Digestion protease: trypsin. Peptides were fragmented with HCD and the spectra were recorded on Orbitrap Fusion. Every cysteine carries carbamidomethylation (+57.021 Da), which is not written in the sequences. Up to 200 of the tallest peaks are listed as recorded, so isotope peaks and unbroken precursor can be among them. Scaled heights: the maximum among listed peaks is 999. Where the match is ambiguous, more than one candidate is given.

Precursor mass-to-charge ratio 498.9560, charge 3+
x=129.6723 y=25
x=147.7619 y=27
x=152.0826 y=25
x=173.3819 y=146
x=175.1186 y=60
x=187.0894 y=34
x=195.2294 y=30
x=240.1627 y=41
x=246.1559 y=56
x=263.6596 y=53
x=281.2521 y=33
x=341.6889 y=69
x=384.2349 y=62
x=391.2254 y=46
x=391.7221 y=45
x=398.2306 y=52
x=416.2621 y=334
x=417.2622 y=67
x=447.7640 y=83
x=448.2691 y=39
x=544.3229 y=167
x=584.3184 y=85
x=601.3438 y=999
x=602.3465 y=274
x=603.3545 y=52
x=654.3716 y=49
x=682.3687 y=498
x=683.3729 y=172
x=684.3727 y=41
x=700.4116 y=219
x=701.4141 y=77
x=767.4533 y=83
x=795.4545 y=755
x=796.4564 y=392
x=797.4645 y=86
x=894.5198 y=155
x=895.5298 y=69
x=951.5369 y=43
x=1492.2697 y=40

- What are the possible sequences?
  * WRLPELVGQGIAR - very strong

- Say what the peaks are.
  601.3438 y6, 795.4545 b6, 682.3687 b5, 796.4564 b6 isotope, 416.2621 y4, 602.3465 y6 isotope, 700.4116 y7, 683.3729 b5 isotope, 544.3229 y5, 894.5198 b7, 797.4645 b6 2nd isotope, 584.3184 y6-NH3, 767.4533 a6, 447.7640 b7^2+, 701.4141 y7 isotope, 341.6889 b5^2+, 895.5298 b7 isotope, 417.2622 y4 isotope, 175.1186 y1, 246.1559 y2, 398.2306 b6^2+, 603.3545 y6 2nd isotope, 654.3716 a5, 951.5369 b8, 684.3727 b5 2nd isotope, 448.2691 b7^2+ isotope

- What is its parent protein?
  2,3-dehydroadipyl-CoA hydratase (paaF2, A0A0D8FU76), residues 163 to 175.

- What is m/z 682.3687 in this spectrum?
  The ion b5 accounts for m/z 682.3687: the first 5 residues (WRLPE), charge 1+.